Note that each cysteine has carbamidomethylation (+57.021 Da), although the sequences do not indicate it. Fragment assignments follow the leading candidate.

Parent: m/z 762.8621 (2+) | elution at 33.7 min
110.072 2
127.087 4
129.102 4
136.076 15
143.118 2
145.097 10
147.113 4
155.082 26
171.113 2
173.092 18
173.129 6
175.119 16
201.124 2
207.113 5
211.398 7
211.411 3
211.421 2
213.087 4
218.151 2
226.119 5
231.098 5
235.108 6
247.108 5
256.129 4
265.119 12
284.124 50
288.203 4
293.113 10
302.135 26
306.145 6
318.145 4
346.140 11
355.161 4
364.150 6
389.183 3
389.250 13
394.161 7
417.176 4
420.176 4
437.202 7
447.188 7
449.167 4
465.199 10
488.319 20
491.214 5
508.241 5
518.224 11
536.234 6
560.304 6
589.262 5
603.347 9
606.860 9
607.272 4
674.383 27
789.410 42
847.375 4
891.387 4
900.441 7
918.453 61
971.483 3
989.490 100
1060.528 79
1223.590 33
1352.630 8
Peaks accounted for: 175.12 = y1 +R, 288.20 = y2 +L, 389.25 = y3 +T, 488.32 = y4 +V, 603.35 = y5 +D, 674.38 = y6 +A, 789.41 = y7 +D, 918.45 = y8 +E, 989.49 = y9 +A, 1060.53 = y10 +A, 1223.59 = y11 +Y, 1352.63 = y12 +E, 173.09 = b2 +AT, 302.14 = b3 +E, 465.20 = b4 +Y, 536.23 = b5 +A, 607.27 = b6 +A, 900.44 = y8-H2O, 971.48 = y9-H2O, 155.08 = b2-H2O, 284.12 = b3-H2O, 447.19 = b4-H2O, 518.22 = b5-H2O, 589.26 = b6-H2O, 145.10 = a2, 437.20 = a4, 508.24 = a5, 173.13 = internal VT-CO, 201.12 = internal VT, 207.11 = internal YA-CO, 213.09 = internal TE-H2O, 231.10 = internal TE, 235.11 = internal YA, 265.12 = internal EY-CO, 293.11 = internal EY, 306.15 = internal YAA, 346.14 = internal EYA-H2O, 364.15 = internal EYA, 394.16 = internal TEY, 136.08 = immonium Y
Hits:
1. ATEYAAEDADVTLR (prob. 0.99)
PTMs: none
Calculated monoisotopic mass: 1523.7104 Da
Cleavages seen: 12 of 13
Taxon: Cupriavidus necator
Precursor neutral mass: 1523.710 Da
Order not fixed by the main ion series: A1-T2

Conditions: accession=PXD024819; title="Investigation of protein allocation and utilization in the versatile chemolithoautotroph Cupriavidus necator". Sample source (organism): Cupriavidus necator H16. Conditions of this sample: strain: H16 (DSM 428); genome: GCA_000009285.2; material: whole cells; setting: chemostat steady state; medium: minimal medium, ammonium limitation (fructose carbon source); dilution rate: 0.20 per hour. Digestion: trypsin. The spectra come from Q Exactive HF, and fragmentation was by HCD.